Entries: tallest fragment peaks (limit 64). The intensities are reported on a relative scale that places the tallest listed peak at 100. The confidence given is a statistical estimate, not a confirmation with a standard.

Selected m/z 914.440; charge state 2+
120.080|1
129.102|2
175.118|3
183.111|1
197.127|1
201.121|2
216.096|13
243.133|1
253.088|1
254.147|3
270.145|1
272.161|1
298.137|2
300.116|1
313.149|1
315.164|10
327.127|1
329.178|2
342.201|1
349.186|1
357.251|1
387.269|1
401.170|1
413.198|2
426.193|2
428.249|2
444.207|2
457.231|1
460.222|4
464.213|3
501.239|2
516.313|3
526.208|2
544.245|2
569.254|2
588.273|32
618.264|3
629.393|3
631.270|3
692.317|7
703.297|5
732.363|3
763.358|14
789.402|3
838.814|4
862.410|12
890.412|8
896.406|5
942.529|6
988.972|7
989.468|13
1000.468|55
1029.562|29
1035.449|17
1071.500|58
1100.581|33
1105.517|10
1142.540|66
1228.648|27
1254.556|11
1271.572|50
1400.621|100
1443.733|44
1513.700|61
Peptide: SQVIEEAASPLDSYYR
Estimated confidence: 99%
Modifications: none | Chemical formula: C80H122N20O29 | Bonds covered: 11 of 15 | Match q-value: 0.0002 | Protein match: Squalene cyclase C-terminal domain-containing protein (PPAR00522_LOCUS6557, A0A7S0URT6) | Residues: 44-59 | Precursor neutral mass: 1826.865 Da
Ion assignments:
- y1, 175.12
- b2, 216.10
- int(IE), 243.13
- b3-NH3, 298.14
- b3, 315.16
- int(VIE), 342.20
- int(SPLD), 413.20
- b4, 428.25
- y3, 501.24
- y4, 588.27
- y5, 703.30
- y15-NH3++, 862.41
- y7-NH3, 896.41
- y8, 1000.47
- y9, 1071.50
- y10, 1142.54
- y11-NH3, 1254.56
- y11, 1271.57
- y12, 1400.62
- y13, 1513.70

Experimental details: The sample was obtained from Polytomella sp. SAG 198.80. Sample conditions: strain: SAG 198.80; material: cells; medium: HAP medium with acetate (1 gC/L); time: exponential growth phase. Cleavage enzyme: trypsin. The peptides were measured on Q Exactive HF.